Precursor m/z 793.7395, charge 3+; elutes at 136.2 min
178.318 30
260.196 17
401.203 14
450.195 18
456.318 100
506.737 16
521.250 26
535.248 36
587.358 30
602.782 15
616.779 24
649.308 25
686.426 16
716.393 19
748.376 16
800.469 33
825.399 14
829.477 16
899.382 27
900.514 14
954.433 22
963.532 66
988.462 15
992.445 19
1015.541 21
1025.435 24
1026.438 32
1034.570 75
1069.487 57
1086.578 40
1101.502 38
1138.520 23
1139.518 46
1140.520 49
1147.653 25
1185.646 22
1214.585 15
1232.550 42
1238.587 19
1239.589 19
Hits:
* M(+15.99)PHQAGFNLGYIAYNVMPVIK (prob. 0.99)
Mods: oxidation on M1 | Formula: C110H167N27O28S2 | Calculated monoisotopic mass: 2378.1915 Da | Error: +2.2 ppm | Intensity explained: 49% | Cleavages seen: 11 of 20 | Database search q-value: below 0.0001 | Precursor neutral mass: 2378.197 Da
Fragment annotation:
178.318 30 n/a
260.196 17 y2+
401.203 14 n/a
450.195 18 b8++
456.318 100 y4+
506.737 16 b9++
521.250 26 n/a
535.248 36 b10++
587.358 30 y5+
602.782 15 n/a
616.779 24 b11++
649.308 25 n/a
686.426 16 y6+
716.393 19 n/a
748.376 16 n/a
800.469 33 y7+
825.399 14 n/a
829.477 16 n/a
899.382 27 b8+
900.514 14 n/a
954.433 22 n/a
963.532 66 y8+
988.462 15 n/a
992.445 19 n/a
1015.541 21 n/a
1025.435 24 n/a
1026.438 32 n/a
1034.570 75 y9+
1069.487 57 b10+
1086.578 40 n/a
1101.502 38 n/a
1138.520 23 n/a
1139.518 46 n/a
1140.520 49 n/a
1147.653 25 y10+
1185.646 22 n/a
1214.585 15 n/a
1232.550 42 b11+
1238.587 19 n/a
1239.589 19 n/a
Probable second peptide in the scan: ELC(+57.02)DAHDALLVFDEVQTGMGR (3+), giving 521.250 (y5+), 649.308 (y6+), 748.376 (y7+), 992.445 (y9+), 1025.435 (b9+), 1138.520 (b10+), 1139.518 (y10+), 1238.587 (y11+)

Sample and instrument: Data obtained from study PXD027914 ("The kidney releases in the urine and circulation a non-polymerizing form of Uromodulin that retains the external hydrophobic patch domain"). Experimental condition: organism: Homo sapiens; method: Orbitrap Fusion Lumos, trypsin digest, EThcD. The digest was prepared with trypsin. Fragment ions were generated by HCD.